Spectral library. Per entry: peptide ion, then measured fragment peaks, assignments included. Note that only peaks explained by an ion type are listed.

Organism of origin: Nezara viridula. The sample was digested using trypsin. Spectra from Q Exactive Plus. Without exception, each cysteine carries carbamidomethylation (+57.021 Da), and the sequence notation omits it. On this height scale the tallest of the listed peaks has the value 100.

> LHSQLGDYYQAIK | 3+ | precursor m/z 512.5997
136.076: 100 [Imm-Y]
622.355: 47 [y5]
466.240: 41 [b4]
251.150: 31 [b2]
147.113: 26 [y1]
751.371: 25 [b7]
459.292: 21 [y4]
785.419: 20 [y6]
331.234: 18 [y3]
900.444: 17 [y7]
442.266: 15 [y4-NH3]
130.086: 15 [y1-NH3]
448.228: 14 [b4-H2O]
957.463: 13 [y8]
129.102: 12 [y1-H2O]
292.128: 11 [internal-YQ]
110.071: 11 [Imm-H]
579.325: 11 [b5]
260.197: 10 [y2]
914.435: 10 [b8]
338.180: 9 [b3]
441.282: 8 [y4-H2O]
636.346: 7 [b6]
216.097: 6 [internal-SQ]
320.171: 5 [b3-H2O]
393.214: 5 [y6²⁺]
173.055: 4 [internal-GD]
733.357: 4 [b7-H2O]
286.140: 4 [internal-LGD]
313.188: 4 [internal-QAI]
Chance of being right: 0.99